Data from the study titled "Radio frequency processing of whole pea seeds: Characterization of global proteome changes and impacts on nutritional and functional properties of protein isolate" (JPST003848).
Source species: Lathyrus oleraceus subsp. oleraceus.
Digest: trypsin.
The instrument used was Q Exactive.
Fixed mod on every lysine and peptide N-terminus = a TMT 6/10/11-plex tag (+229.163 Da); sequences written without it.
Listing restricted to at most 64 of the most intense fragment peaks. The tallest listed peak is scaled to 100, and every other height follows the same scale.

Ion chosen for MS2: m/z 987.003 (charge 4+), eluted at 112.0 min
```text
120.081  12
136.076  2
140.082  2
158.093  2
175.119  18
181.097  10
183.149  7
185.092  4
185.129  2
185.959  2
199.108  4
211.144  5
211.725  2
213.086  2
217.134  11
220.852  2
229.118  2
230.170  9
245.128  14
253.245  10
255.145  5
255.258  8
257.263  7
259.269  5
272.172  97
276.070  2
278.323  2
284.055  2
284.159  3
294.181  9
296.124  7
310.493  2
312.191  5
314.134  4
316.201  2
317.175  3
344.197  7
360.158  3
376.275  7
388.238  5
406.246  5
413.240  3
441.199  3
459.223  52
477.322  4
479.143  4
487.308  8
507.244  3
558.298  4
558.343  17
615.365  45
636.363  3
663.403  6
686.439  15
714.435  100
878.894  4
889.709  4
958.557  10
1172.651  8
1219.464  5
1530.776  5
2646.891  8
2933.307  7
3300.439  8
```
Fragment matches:
ion	m/z
y1 +R	175.12
y2 +P	272.17
b2 +SA	388.24
b3 +V	487.31
b4 +A	558.34
b5 +G	615.37
b6 +V	714.44
b8 +PF	958.56
b10 +VD	1172.65
y1-NH3	158.09
y2-NH3	255.15
a6	686.44
internal PT-H2O	181.10
internal IP-CO	183.15
internal DP-CO	185.09
internal PT	199.11
internal IP	211.14
internal DP	213.09
internal PF-CO	217.13
internal LD	229.12
internal PF	245.13
internal PTI-H2O	294.18
internal DPT-H2O	296.12
internal PTI	312.19
internal DPT	314.13
internal VPF	344.20
internal MLD	360.16
internal VDVV	413.24
internal PFVD	459.22
imm F	120.08
cleaved tag	230.17
Ranking: {"SAVAGVPFVDVVTTMLDPTIPLTTSEWEEWGDPR": "90%"}
Chemical formula: C176[13C]4H275N40[15N]O56S
Backbone bonds with an ion: 9 of 33
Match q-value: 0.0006
From protein: Prolyl endopeptidase (KIW84_066336, A0A9D5ABH3)
Protein's organism: Pisum sativum
Observed mass: 3943.983 Da
Residues whose order the peaks leave open: S1-A2, P7-F8, V9-D10, V11-D32